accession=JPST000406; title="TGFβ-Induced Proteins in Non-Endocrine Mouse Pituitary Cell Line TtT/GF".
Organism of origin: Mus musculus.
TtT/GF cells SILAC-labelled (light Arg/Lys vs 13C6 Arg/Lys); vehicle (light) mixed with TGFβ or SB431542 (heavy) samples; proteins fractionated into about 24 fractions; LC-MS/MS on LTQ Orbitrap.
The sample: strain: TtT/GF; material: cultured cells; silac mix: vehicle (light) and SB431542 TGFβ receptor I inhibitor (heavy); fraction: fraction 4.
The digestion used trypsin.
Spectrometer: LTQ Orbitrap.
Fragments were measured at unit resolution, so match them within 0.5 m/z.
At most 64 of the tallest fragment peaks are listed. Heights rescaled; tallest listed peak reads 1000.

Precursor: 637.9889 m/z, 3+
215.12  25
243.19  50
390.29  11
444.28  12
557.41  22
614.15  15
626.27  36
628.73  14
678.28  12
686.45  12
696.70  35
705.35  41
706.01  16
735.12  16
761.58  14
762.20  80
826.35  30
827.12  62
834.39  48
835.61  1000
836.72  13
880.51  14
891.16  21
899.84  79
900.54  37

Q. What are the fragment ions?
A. 215.12 [a2]; 243.19 [b2]; 390.29 [b3]; 444.28 [y3]; 557.41 [y4]; 686.45 [y5]; 705.35 [y11^2]; 762.20 [y12^2]; 835.61 [y13^2]; 891.16 [y14-H2O^2]

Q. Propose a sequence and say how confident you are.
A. IEFLQSHENQEIYQK[Label:13C(6)], 0.99

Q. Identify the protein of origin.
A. Importin subunit alpha-5 (Kpna1, Q60960), residues 481 to 495 (other genes whose proteins hold it: 1).